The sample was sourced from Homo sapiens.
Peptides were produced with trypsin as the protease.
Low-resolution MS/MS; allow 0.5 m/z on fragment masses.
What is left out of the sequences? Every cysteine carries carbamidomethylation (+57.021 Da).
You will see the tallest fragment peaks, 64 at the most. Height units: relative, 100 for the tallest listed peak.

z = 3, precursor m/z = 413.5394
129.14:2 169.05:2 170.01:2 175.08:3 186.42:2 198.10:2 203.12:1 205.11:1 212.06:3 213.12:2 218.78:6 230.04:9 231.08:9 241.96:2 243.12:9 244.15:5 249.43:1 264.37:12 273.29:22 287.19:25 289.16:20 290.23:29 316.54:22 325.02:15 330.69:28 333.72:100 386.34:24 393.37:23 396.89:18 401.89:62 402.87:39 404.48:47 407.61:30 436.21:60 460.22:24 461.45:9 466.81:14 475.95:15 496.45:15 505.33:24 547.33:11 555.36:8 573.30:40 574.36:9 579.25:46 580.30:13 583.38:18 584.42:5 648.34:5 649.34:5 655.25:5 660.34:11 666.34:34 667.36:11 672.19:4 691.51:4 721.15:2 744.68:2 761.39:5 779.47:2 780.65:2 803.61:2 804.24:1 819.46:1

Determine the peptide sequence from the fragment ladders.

At charge 3+, a precursor m/z of 413.5394 gives a neutral mass of 1237.596 Da.

y ions in order from the C-terminus, measured from water plus a proton (19.018):
y1 175.08: +156.06 = R
y2 289.16: +114.08 = N
y3 436.21: +147.05 = possibly F, or M(+15.99)
y ion 579.25: +143.04 = a gap, left open
y ion 666.34: +87.09 = S
y ion 779.47: +113.13 = L/I
Going from the last y ion to the whole peptide (MH+): 459.13 = a gap, left open

Here is the b series, read from the N-terminus and starting from a proton (1.007):
b2 230.04: +229.03 = a gap that may be D + N, or K/Q + T (this step gives no order)
b4 460.22: +230.18 = a gap that may be D + D, or E + T, or M + V (this step gives no order)
b5 573.30: +113.08 = L/I
b6 660.34: +87.04 = S
b ion 803.61: +143.27 = a gap, left open
From the final b ion to the whole peptide (MH+ minus water): 416.98 = a gap, left open

That gives <gap 229.03><gap 230.18>LS<gap 143.27><gap 147.05>NR; these steps do not settle the rest. Any L could be I.

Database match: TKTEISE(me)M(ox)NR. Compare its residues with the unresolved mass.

The gap of 229.03 is TK, calculated 229.143.
The gap of 230.18 is TE, calculated 230.090.
The gap of 143.27 is E(me), calculated 143.058.
The gap of 147.05 is M(ox), calculated 147.035.
The peptide's calculated mass is 1237.597 Da.

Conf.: 0.90
Assignments:
333.72  y5²⁺
436.21  y3
579.25  y4
573.30  b5
666.34  y5
407.61  p-H2O³⁺
290.23  y4²⁺
330.69  b6²⁺
287.19  b5²⁺
505.33  y8²⁺
460.22  b4
393.37  b7-H2O²⁺
289.16  y2
475.95  b8²⁺
466.81  b8-H2O²⁺
580.30  y4 iso1
660.34  b6
667.36  y5 iso1
230.04  b2
574.36  b5 iso1
555.36  b5-H2O
218.78  y3²⁺
648.34  y5-H2O
761.39  y6-H2O
212.06  b2-H2O
175.08  y1
803.61  b7
779.47  y6